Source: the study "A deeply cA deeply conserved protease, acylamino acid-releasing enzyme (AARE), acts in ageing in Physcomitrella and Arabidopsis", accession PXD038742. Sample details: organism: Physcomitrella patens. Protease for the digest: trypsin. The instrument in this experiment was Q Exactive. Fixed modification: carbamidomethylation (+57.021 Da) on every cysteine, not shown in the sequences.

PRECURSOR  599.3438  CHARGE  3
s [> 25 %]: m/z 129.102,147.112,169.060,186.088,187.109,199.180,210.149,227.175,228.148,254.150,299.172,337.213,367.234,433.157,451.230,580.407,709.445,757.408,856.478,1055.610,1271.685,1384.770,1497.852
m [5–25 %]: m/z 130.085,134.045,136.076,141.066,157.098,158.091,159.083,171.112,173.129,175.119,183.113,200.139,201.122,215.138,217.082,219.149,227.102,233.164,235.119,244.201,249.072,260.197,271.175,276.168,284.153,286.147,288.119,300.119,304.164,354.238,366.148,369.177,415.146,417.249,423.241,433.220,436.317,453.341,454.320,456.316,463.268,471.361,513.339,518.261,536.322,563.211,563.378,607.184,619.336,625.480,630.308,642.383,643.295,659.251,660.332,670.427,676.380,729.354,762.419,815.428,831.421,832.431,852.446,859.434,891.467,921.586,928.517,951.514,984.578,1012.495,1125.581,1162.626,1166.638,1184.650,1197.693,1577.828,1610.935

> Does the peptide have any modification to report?
Negative.

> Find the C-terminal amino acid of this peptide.
Lysine (K).

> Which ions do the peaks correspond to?
147.11 y1 +K, 260.20 y2 +L, 456.32 y4 +PV, 513.34 y5 +G, 642.38 y6 +E, 757.41 y7 +D, 856.48 y8 +V, 984.58 y9 +K, 1055.61 y10 +A, 1184.65 y11 +E, 1271.69 y12 +S, 1384.77 y13 +I, 1497.85 y14 +I, 1610.94 y15 +L, 186.09 b2 +AN, 299.17 b3 +L, 129.10 y1-H2O, 130.09 y1-NH3, 1166.64 y11-H2O, 169.06 b2-NH3, 158.09 a2, 271.18 a3, 254.15 GPV internal, 288.12 SEA internal, 367.23 GPVL internal

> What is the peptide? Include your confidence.
ANLIISEAKVDEGPVLK
Confidence: 99%
Likely also present: FKFLPEPSDD [z=2] - 134.05 y1, 249.07 y2, 276.17 b2, 423.24 b3, 433.16 y4, 536.32 b4, 659.25 y6, 762.42 b6